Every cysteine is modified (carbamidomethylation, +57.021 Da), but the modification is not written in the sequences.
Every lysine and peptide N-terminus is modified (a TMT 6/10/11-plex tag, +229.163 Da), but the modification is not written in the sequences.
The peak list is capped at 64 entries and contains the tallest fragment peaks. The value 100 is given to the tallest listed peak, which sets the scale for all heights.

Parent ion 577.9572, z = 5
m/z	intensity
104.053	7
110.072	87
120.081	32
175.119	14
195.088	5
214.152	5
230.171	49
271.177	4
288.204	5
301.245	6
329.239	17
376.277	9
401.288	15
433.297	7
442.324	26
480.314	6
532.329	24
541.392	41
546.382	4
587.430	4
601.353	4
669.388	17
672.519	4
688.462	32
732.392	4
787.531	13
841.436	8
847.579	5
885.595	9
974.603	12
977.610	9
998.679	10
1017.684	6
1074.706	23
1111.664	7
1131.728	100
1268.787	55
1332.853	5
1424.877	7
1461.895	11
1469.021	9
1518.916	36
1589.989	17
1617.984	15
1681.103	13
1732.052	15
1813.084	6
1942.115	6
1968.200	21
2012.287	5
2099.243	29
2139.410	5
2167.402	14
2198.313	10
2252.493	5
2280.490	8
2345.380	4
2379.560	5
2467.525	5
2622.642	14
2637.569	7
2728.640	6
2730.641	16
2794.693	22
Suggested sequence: VLVFVMGKEGVHGGGLNKK (high)
Molecular formula: C121[13C]16H229N29[15N]4O31S
Calculated mass: 2884.7496 Da
Share of listed intensity explained: 67%
Bond coverage: 15 of 18
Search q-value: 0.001
Species: Homo sapiens
Residues the ladder does not order: G7-K8, G15-L16, N17-K18
Ion assignments:
376.277,y1
847.579,y3
1017.684,y5
1074.706,y6
1131.728,y7
1268.787,y8
1424.877,y10
1968.200,y13
2099.243,y14
2198.313,y15
2345.380,y16
329.239,b1
442.324,b2
541.392,b3
688.462,b4
787.531,b5
1332.853,b8
1461.895,b9
1518.916,b10
1617.984,b11
301.245,a1
1589.989,a11
195.088,int HG
601.353,int GKEG
104.053,immonium M
110.072,immonium H
120.081,immonium F
230.171,cleaved tag

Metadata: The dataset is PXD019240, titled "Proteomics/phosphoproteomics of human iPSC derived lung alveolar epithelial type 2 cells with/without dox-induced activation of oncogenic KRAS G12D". Sample species: Homo sapiens. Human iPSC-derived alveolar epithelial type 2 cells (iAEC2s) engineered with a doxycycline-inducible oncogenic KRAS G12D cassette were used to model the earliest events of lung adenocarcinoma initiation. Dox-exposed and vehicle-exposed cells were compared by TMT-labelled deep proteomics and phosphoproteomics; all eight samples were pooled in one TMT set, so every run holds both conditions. Experimental condition: strain: iPSC line with NKX2-1 GFP and SFTPC tdTomato reporters; material: iPSC-derived alveolar epithelial type 2 cells; genotype: doxycycline-inducible KRAS G12D in AAVS1; extract: whole proteome; tmt mix: doxycycline vs vehicle. For digestion, trypsin was used. These spectra were measured on Q Exactive HF-X. Fragment m/z values are singly charged equivalents where a charge could be assigned, and as recorded otherwise.